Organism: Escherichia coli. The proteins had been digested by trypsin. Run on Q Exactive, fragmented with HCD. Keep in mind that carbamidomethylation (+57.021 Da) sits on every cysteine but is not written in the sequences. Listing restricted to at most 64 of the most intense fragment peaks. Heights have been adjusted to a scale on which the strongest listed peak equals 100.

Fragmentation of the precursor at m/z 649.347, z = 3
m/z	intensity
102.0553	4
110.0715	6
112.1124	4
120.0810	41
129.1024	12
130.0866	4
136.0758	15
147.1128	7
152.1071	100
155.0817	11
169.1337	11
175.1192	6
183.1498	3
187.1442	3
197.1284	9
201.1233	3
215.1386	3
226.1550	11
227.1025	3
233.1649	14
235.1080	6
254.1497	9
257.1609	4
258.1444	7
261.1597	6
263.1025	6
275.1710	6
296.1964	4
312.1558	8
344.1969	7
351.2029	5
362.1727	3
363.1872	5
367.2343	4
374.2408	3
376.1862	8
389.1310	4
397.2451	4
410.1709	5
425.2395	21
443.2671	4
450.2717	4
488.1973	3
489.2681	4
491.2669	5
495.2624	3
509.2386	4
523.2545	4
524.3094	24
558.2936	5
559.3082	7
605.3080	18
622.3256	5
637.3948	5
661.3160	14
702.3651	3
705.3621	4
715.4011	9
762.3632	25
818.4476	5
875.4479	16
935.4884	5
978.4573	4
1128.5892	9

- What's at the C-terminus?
  K, that is, lysine.

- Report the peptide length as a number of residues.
  Residue count: 17.

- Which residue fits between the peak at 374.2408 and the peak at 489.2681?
  Observed difference: 115.0273. Matching residue: aspartate (D). Residue mass: 115.0269.

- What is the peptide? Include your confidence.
  IFDFVK(cr)PGVITGDDVQK
Estimated probability: 0.99

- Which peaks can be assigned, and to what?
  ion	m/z
y1	147.1128
y2	275.1710
y3	374.2408
y4	489.2681
y6	661.3160
y7	762.3632
y8	875.4479
y11	1128.5892
b2	261.1597
b3	376.1862
b4	523.2545
b5	622.3256
b6	818.4476
y1-18	129.1024
y1-17	130.0866
y2-18	257.1609
y2-17	258.1444
a2	233.1649
a4	495.2624
internal PGV	254.1497
internal K(cr)PG	351.2029
internal DFV	362.1727
internal PGVI	367.2343
internal TGDD	389.1310
internal FDF	410.1709
internal FVK(cr)	443.2671
internal VK(cr)PG	450.2717
internal FDFV	509.2386
internal DFVK(cr)	558.2936
imm F	120.0810

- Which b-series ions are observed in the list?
  b2, b3, b4, b5 and b6.